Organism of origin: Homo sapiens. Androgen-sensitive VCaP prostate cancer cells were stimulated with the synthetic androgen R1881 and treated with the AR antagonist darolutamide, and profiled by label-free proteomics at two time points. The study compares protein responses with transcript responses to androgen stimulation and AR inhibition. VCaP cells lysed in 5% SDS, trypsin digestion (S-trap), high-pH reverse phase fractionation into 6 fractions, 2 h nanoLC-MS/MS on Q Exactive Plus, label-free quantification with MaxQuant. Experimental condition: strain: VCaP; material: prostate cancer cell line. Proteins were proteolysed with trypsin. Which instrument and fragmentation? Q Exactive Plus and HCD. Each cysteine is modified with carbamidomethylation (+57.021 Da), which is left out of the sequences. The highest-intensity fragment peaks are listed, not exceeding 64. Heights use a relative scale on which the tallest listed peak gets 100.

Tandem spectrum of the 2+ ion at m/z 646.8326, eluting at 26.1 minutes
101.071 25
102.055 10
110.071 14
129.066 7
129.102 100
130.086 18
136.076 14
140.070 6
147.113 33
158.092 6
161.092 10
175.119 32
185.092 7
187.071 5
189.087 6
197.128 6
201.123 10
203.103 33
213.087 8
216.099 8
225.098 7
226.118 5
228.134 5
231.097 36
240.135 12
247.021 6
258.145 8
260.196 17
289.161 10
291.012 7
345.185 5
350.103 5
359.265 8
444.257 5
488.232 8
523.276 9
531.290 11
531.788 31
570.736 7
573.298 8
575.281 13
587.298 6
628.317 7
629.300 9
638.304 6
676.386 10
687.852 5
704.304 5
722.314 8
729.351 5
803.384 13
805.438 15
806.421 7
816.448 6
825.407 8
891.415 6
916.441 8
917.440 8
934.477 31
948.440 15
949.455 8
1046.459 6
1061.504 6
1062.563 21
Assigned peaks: 102.06 -> immonium E, 129.10 -> y1-H2O, 130.09 -> y1-NH3, 147.11 -> y1, 203.10 -> a2, 213.09 -> b2-H2O, 231.10 -> b2, 260.20 -> y2, 359.27 -> y3, 488.23 -> b4, 523.28 -> y9-NH3^2, 531.79 -> y9^2, 587.30 -> y10-H2O^2, 676.39 -> y6, 704.30 -> b6, 805.44 -> y7, 917.44 -> y8-NH3, 934.48 -> y8, 1062.56 -> y9
Peptide: TEKEESTEVLK
Match confidence: 99%
Other possibilities: none in contention
Calculated mass: 1291.6507 Da; Intensity explained: 51%; Bonds covered: 8 of 10; From protein: Calpastatin (CAST, P20810); Position in protein: 251-261; Organism: Homo sapiens